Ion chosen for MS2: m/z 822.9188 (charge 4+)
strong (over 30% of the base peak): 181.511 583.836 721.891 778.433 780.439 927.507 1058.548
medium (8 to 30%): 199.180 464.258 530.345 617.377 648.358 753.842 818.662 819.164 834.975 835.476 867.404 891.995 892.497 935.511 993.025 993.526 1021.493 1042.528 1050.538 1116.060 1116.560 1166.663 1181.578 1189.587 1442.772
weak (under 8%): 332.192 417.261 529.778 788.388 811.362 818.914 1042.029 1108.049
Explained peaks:
ion	m/z
y4+	332.192
y12+	1166.663
y12++	583.836
y13++	648.358
y14+	1442.772
y14++	721.891
y15++	778.433
y16++	834.975
y17++	891.995
y18++	935.511
y19++	993.025
y20++	1050.538
y21++	1116.060
y22++	1181.578
b3+	417.261
b4+	530.345
b5+	617.377
b6+	780.439
b7+	927.507
b7++	464.258
b8+	1058.548
b8++	529.778
b9+	1189.587
b12++	753.842
b14++	867.404
y20-NH3++	1042.029
prec-NH3++++	818.662
prec-NH3++++ isotope	818.914
prec-NH3++++ 2nd isotope	819.164
y16++ isotope	835.476
y17++ isotope	892.497
y19++ isotope	993.526
y20-NH3++ isotope	1042.528
y21++ isotope	1116.560
Likeliest peptide: RFILSYFMMDDSNLIFEPPVRNTGIAGGK
Confidence: 0.99
Next best: none found
Modifications: none; Molecular formula: C149H230N38O42S2; Theoretical neutral mass: 3287.6471 Da; Error: -0.3 ppm; Bond coverage: 16 of 28; From protein: RIB72 protein (CHLRE_02g091700v5, Q8LKK4); Position in protein: 468-496; Species: Chlamydomonas reinhardtii; Precursor neutral mass: 3287.646 Da; Residues whose order the peaks leave open: R1-I3, P18-I25, A26-K29

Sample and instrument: The analysed material came from Chlamydomonas reinhardtii. Sample conditions: strain: CC-4422 (dhc1b-3, mt+); genotype: dhc1b-3 temperature-sensitive dynein-2 heavy chain mutant; material: cilia; treatment: 34 °C for 10 hours, in situ DSSO cross-linking; medium: Tris-acetate-phosphate (TAP); extract: DSSO cross-linked peptides, size exclusion chromatography fraction; fraction: SEC A4. Proteins were subjected to digestion with trypsin. The data come from Orbitrap Eclipse.